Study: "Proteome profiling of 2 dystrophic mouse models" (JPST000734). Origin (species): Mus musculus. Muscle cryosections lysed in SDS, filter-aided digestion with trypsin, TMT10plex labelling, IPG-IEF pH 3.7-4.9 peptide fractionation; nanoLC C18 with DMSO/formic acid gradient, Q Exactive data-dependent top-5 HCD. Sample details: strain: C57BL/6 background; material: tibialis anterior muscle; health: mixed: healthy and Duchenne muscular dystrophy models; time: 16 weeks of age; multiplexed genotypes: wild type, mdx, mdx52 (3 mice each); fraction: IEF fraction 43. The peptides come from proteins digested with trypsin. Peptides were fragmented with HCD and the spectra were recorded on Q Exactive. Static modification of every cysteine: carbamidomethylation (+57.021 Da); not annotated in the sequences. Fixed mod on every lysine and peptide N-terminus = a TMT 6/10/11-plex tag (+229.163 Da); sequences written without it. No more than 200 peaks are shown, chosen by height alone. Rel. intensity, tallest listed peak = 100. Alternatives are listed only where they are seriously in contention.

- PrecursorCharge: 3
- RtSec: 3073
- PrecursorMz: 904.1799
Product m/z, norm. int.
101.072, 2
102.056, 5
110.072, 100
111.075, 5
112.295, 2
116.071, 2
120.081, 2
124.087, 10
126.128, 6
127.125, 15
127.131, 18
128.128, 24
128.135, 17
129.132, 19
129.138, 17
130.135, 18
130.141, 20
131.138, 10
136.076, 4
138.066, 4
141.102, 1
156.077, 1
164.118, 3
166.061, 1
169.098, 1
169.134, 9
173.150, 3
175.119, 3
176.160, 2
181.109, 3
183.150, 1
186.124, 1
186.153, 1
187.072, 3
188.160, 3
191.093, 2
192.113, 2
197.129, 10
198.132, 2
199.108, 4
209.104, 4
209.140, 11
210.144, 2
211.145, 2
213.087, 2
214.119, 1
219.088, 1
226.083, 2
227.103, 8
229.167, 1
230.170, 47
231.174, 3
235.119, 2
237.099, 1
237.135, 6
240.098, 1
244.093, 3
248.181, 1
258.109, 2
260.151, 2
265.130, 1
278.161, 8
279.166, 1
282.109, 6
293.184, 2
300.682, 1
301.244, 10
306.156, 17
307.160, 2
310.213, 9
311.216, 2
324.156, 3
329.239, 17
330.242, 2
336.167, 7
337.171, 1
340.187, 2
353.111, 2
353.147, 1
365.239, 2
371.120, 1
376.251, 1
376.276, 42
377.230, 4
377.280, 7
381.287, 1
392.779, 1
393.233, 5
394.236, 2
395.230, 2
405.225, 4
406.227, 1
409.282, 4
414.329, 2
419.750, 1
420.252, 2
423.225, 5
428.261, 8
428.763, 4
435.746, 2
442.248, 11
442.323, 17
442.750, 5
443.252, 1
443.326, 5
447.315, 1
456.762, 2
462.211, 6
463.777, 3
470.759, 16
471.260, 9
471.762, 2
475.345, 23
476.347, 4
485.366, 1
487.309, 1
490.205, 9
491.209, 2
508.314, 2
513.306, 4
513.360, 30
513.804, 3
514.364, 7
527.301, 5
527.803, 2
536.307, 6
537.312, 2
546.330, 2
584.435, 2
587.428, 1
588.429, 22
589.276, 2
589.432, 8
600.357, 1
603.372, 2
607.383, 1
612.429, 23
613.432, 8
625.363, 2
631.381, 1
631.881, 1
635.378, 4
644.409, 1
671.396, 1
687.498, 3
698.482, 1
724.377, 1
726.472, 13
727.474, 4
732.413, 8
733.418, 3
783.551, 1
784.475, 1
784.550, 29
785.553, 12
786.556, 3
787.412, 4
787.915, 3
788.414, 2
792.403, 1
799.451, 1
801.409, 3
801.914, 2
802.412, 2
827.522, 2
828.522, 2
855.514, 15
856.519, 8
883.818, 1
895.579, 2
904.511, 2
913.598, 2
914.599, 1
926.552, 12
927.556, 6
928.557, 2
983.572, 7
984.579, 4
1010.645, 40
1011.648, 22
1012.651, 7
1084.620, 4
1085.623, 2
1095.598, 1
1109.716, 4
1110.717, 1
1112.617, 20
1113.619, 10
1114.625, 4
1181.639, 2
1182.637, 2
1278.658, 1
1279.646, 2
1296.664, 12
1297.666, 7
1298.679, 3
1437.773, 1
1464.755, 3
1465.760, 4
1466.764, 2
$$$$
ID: VLAVNEAGESD(-h2o)PAHVPEPVLVK
Confidence: about even
Also possible: VLAVNEAGES(-h2o)DPAHVPEPVLVK - less likely
Same sequence; the site is what is uncertain.
From protein: Titin (Ttn, A2ASS6)
Species: Mus musculus
Matched peaks for the leading candidate:
* 110.07 = imm(H)
* 230.17 = whole tag
* 376.28 = y1
* 1010.65 = y7
* 513.36 = b3
* 784.55 = y5
* 128.13 = tag reporter
* 612.43 = b4
* 475.35 = y2
* 1011.65 = y7 iso1
* 588.43 = y3
* 130.14 = tag reporter
* 1112.62 = b9
* 129.13 = tag reporter
* 130.14 = tag reporter
* 127.13 = tag reporter
* 442.32 = b2
* 129.14 = tag reporter
* 128.14 = tag reporter
* 329.24 = b1
* 306.16 = int PAH
* 127.13 = tag reporter
* 855.51 = b6
* 726.47 = b5
* 785.55 = y5 iso1
* 1296.66 = b11
* 926.55 = b7
* 209.14 = int HV-CO
* 197.13 = int VP
* 1113.62 = b9 iso1
* 131.14 = tag reporter
* 301.24 = a1
* 169.13 = int VP-CO
* 310.21 = int PVL
* 613.43 = b4 iso1
* 227.10 = int PE
* 856.52 = b6 iso1
* 589.43 = y3 iso1
* 1297.67 = b11 iso1
* 983.57 = b8
* 377.28 = y1 iso1
* 514.36 = b3 iso1
* 1012.65 = y7 iso2
* 282.11 = int SD(-h2o)P
* 237.14 = int HV
* 536.31 = int PEPVL
* 126.13 = tag reporter
* 927.56 = b7 iso1
* 111.08 = imm(H) iso1
* 102.06 = imm(E)
* 423.23 = int VPEP
* 443.33 = b2 iso1
* 984.58 = b8 iso1
* 727.47 = b5 iso1
* 476.35 = y2 iso1
* 209.10 = int AH
* 409.28 = int PVLV
* 405.23 = int PAHV
* 199.11 = int PE-CO
* 635.38 = int PEPVLV
* 1114.63 = b9 iso2
* 1109.72 = y8
* 1084.62 = a9
* 1465.76 = b13 iso1
* 1464.76 = b13
* 786.56 = y5 iso2
* 1298.68 = b11 iso2
* 244.09 = int NE
* 181.11 = int AH-CO
* 231.17 = whole tag iso1
* 801.41 = b14(2+)
* 324.16 = int PEP
* 187.07 = int GE
* 687.50 = y4
* 226.08 = int NE-H2O
* 827.52 = a6
* 1182.64 = b10-H2O iso1
* 913.60 = y6
* 307.16 = int PAH iso1
* 258.11 = int EAG
* 584.44 = a4
* 1085.62 = a9 iso1
* 828.52 = a6 iso1
* 414.33 = a2
* 1466.76 = b13 iso2
* 330.24 = b1 iso1
* 928.56 = b7 iso2
* 1181.64 = b10-H2O
* 1279.65 = b11-NH3
* 311.22 = int PVL iso1
* 537.31 = int PEPVL iso1
* 210.14 = int HV-CO iso1
* 198.13 = int VP iso1
* 801.91 = b14(2+) iso1
* 895.58 = y6-H2O
* 802.41 = b14(2+) iso2
* 353.15 = int SD(-h2o)PA
* 914.60 = y6 iso1
* 141.10 = int PA-CO
* 240.10 = int EAG-H2O
* 698.48 = a5
* 1278.66 = b11-H2O
* 485.37 = a3
* 1110.72 = y8 iso1
* 1095.60 = b9-NH3
* 186.12 = int VN-CO
* 792.40 = b14-H2O(2+)
* 406.23 = int PAHV iso1
* 214.12 = int VN
* 169.10 = int PA
* 371.12 = int GESD(-h2o)
* 392.78 = y5(2+)